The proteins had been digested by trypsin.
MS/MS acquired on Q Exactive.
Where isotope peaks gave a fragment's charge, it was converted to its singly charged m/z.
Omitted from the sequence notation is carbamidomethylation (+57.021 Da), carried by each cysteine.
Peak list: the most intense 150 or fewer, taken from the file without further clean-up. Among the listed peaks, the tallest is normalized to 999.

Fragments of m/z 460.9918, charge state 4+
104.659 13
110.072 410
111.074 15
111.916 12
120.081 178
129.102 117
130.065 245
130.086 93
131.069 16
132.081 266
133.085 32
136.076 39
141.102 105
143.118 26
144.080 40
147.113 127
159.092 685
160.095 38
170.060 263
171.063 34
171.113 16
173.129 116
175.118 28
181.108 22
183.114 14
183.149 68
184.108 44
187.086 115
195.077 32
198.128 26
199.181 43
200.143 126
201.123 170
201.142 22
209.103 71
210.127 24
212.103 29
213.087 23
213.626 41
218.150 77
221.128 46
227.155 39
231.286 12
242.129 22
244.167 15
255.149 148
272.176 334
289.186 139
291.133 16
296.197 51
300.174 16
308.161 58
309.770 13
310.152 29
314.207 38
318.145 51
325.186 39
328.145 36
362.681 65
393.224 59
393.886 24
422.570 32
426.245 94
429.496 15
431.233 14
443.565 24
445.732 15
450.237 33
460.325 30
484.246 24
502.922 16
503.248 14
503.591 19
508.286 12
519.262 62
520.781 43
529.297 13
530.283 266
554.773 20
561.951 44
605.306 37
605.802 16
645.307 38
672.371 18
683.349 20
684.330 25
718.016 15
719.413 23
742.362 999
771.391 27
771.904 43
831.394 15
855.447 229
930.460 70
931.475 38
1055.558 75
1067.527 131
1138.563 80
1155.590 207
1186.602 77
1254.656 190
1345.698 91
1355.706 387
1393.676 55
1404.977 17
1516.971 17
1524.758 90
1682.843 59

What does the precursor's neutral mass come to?
1839.938 Da, from (m/z − 1.00728) × 4.

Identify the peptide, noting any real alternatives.
- WIWTVDRPDFVHAAK [99%]

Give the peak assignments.
y1+ (147.113); y2+ (218.150); y3+ (289.186); y4+ (426.245); y4++ (213.626); y9++ (520.781); y10+ (1155.590); y11+ (1254.656); y12+ (1355.706); y13++ (771.391); b2+ (300.174); y1-H2O+ (129.102); y1-NH3+ (130.086); y2-NH3+ (201.123); y5-NH3+ (508.286); y10-NH3+ (1138.563); y13-NH3+ (1524.758); b8-NH3++ (519.262); a2+ (272.176); H immonium (110.072); F immonium (120.081); W immonium (159.092); H immonium iso1 (111.074); W immonium iso1 (160.095)

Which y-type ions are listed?
y1, y2, y3, y4, y9, y10, y11, y12 and y13.

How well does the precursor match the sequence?
Since the calculated m/z is 460.9928, the error works out to -2.1 ppm.